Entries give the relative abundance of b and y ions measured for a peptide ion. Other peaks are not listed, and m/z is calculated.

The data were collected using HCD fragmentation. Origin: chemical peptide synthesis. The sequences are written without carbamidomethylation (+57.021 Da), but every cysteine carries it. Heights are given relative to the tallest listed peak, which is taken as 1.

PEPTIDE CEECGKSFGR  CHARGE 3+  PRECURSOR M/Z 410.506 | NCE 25
```text
175.1190 (0.08) y1,
232.1404 (0.18) y2,
233.6241 (0.05) y4^2+,
290.0805 (0.22) b2,
297.6715 (0.05) y5^2+,
326.1823 (0.24) y6^2+,
379.2088 (0.28) y3,
382.6387 (0.01) b6^2+,
406.1976 (0.76) y7^2+,
419.1231 (0.10) b3,
426.1548 (0.03) b7^2+,
466.2408 (0.87) y4,
470.7189 (1.00) y8^2+,
535.2402 (0.76) y9^2+,
579.1537 (0.02) b4,
594.3358 (0.04) y5,
636.1752 (0.04) b5,
651.3573 (0.13) y6,
811.3879 (0.04) y7
```

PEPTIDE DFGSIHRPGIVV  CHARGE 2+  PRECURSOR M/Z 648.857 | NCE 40
```text
118.0863 (0.08) y1,
217.1547 (0.21) y2,
263.1026 (0.79) b2,
320.1241 (0.44) b3,
389.2401 (0.07) y7^2+,
407.1561 (0.16) b4,
407.2037 (0.02) b7^2+,
484.2408 (0.20) b9^2+,
484.3130 (0.16) y5,
540.7829 (0.05) b10^2+,
640.4141 (0.44) y6,
657.2991 (0.05) b6,
777.4730 (1.00) y7,
813.4002 (0.10) b7,
890.5571 (0.30) y8,
967.4744 (0.08) b9,
977.5891 (0.22) y9,
1034.6106 (0.63) y10,
1080.5585 (0.05) b10
```

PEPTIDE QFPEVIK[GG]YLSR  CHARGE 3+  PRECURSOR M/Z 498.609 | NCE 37
```text
175.1190 (0.22) y1,
262.1510 (0.27) y2,
276.1343 (0.05) b2,
375.2350 (0.41) y3,
390.7218 (0.06) y5^2+,
447.2638 (0.04) y6^2+,
502.2296 (0.02) b4,
538.2984 (1.00) y4,
601.2980 (0.04) b5,
609.8457 (0.05) y9^2+,
714.3821 (0.04) b6,
780.4363 (0.55) y5,
893.5203 (0.24) y6,
992.5887 (0.23) y7,
1121.6313 (0.11) y8
```

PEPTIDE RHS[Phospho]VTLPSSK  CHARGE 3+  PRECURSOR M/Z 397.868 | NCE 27
```text
147.1128 (0.07) y1,
147.5873 (0.04) b2^2+,
209.6185 (0.23) y4^2+,
231.0865 (0.03) b3^2+,
234.1448 (0.15) y2,
266.1605 (0.02) y5^2+,
280.6207 (0.01) b4^2+,
294.1673 (0.14) b2,
321.1768 (0.16) y3,
331.1445 (0.05) b5^2+,
387.6866 (0.01) b6^2+,
418.2296 (1.00) y4,
461.1656 (0.02) b3,
531.3137 (0.15) y5,
632.3614 (0.18) y6,
661.2817 (0.04) b5,
731.4298 (0.02) y7,
774.3658 (0.02) b6
```

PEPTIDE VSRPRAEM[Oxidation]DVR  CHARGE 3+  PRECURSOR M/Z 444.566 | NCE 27
```text
175.1190 (0.04) y1,
274.1874 (0.88) y2,
343.2088 (0.02) b3,
398.7249 (0.04) b7^2+,
495.2453 (0.04) y8^2+,
529.7560 (1.00) b9^2+,
579.2902 (0.02) b10^2+
```

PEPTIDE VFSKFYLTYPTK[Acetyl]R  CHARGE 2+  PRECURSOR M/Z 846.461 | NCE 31
```text
175.1190 (0.09) y1,
247.1441 (0.18) b2,
334.1761 (0.05) b3,
462.2711 (0.08) b4,
543.3250 (0.42) y4,
609.3395 (0.22) b5,
679.8770 (0.05) y10^2+,
706.3882 (0.35) y5,
723.3930 (0.06) y11^2+,
772.4028 (0.08) b6,
807.4359 (0.70) y6,
885.4869 (0.06) b7,
920.5200 (0.61) y7,
1083.5834 (1.00) y8,
1230.6517 (0.80) y9,
1445.7787 (0.08) y11
```